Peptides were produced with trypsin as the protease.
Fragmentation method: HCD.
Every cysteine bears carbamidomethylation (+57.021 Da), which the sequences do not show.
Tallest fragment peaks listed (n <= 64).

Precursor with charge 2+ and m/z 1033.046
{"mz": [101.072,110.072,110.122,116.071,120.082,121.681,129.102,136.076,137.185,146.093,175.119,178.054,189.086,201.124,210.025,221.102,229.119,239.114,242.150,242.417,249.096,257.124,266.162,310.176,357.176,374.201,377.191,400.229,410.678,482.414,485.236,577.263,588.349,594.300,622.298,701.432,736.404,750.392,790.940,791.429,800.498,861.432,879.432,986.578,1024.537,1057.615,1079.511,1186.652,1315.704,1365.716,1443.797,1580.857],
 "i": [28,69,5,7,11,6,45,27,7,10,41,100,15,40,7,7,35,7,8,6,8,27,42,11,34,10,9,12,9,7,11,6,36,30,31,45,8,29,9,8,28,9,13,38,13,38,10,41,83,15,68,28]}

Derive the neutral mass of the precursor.
2064.077 Da, found by subtracting 1.00728 from the m/z and multiplying the difference by 2.

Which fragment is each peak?
- 175.12: y1
- 588.35: y6
- 701.43: y7
- 800.50: y8
- 986.58: y9
- 1057.62: y10
- 1186.65: y11
- 1315.70: y12
- 1443.80: y13
- 1580.86: y14
- 790.94: y14^2
- 229.12: b2
- 357.18: b3
- 485.24: b4
- 622.30: b5
- 750.39: b6
- 879.43: b7
- 1079.51: b9
- 861.43: b7-18
- 201.12: a2
- 594.30: a5
- 1024.54: prec-17^2
- 242.15: IQ internal
- 257.12: QQ internal
- 266.16: HK internal
- 101.07: imm(Q)
- 110.07: imm(H)

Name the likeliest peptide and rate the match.
DIQQHKEEAWVIGSVVAR, probability 99%

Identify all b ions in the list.
b2, b3, b4, b5, b6, b7 and b9.

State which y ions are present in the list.
y1, y6, y7, y8, y9, y10, y11, y12, y13 and y14.

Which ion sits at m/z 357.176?
The peak at m/z 357.176 is b3: the first 3 residues (DIQ), charge 1+.

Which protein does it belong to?
Trifunctional purine biosynthetic protein adenosine-3 (GART, P22102), residues 752 to 769.